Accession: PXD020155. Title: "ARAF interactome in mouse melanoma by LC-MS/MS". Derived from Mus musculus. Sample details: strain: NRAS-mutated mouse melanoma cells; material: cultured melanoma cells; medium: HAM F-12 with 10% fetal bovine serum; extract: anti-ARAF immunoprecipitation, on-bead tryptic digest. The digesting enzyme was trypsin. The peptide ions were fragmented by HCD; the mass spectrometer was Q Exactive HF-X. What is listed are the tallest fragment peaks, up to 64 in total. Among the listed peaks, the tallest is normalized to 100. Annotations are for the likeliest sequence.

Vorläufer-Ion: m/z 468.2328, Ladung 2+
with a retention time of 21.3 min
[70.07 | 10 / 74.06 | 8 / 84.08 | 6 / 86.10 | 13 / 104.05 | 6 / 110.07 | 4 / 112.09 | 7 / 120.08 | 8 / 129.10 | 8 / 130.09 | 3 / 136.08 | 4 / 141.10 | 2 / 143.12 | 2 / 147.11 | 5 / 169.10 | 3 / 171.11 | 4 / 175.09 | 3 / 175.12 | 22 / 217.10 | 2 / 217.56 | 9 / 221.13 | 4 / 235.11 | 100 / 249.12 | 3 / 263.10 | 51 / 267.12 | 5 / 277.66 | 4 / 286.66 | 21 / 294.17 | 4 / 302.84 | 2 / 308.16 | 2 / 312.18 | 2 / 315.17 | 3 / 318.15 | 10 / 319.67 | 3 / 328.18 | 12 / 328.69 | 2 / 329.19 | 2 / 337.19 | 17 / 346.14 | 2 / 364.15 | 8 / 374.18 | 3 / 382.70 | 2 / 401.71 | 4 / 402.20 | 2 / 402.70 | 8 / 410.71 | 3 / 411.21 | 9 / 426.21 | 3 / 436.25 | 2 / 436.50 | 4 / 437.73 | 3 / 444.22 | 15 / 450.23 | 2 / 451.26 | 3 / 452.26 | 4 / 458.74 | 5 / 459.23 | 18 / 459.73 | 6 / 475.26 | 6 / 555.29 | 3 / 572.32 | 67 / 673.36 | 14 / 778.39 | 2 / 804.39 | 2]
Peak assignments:
ion	m/z
y1	147.11
y4	475.26
y5	572.32
y5 2+	286.66
y6	673.36
y6 2+	337.19
b2	263.10
b3	364.15
y1-H2O	129.10
y1-NH3	130.09
y5-NH3	555.29
y5-H2O 2+	277.66
y6-H2O 2+	328.18
y7-H2O 2+	401.71
y7-NH3 2+	402.20
b3-H2O	346.14
a2	235.11
internal FT-CO	221.13
internal FT	249.12
internal PGRD	426.21
imm P	70.07
imm T	74.06
imm K-NH3	84.08
imm R-NH3	112.09
imm F	120.08
Peptide matches:
- DFTPGRDK - 98%
PTMs: none
Formula: C40H62N12O14
Precursor error: +0.2 ppm
Cleavages seen: 4 of 7
Taxon: Mus musculus
Measured neutral mass: 934.451 Da